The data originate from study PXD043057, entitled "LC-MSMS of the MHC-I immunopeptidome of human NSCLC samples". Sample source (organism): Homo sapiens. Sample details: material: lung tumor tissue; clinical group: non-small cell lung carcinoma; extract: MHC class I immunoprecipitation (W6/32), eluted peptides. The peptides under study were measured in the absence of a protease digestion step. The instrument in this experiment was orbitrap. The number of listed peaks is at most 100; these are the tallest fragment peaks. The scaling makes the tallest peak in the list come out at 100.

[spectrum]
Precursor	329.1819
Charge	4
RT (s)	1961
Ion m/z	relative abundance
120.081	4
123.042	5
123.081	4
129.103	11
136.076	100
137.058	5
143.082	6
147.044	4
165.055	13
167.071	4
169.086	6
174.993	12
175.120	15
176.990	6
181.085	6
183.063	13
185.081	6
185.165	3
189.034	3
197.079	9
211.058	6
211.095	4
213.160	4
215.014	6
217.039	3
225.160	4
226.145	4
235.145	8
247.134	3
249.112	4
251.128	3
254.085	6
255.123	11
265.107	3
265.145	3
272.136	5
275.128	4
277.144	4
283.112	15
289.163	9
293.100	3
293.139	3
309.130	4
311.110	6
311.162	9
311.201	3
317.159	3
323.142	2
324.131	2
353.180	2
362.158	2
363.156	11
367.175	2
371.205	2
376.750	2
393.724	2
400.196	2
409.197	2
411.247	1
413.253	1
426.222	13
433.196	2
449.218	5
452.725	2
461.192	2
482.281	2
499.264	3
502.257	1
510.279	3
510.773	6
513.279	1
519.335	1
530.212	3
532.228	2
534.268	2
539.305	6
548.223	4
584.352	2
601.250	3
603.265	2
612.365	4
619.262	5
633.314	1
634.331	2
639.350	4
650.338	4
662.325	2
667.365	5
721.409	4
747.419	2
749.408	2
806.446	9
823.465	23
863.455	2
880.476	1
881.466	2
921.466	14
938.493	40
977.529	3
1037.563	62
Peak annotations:
immonium Y: 136.076
y8: 1037.563
y7: 938.493
y6: 823.465
y1: 175.120
y7-NH3: 921.466
y3: 426.222
y2: 289.163
y6-NH3: 806.446
y8-NH3^2: 510.773
y4: 539.305
y2-NH3: 272.136
y5: 667.365
y5-NH3: 650.338
y8-H2O^2: 510.279
internal-VDRQ: 499.264
internal-VDR: 371.205
internal-YVDR: 534.268
y3-NH3: 409.197
internal-DRQ: 400.196
b8^2: 513.279
Assignment: IYVDRQLHNR
Posterior probability: 99%
PTMs: none
Precursor error: -1.2 ppm
Cleavages seen: 8 of 9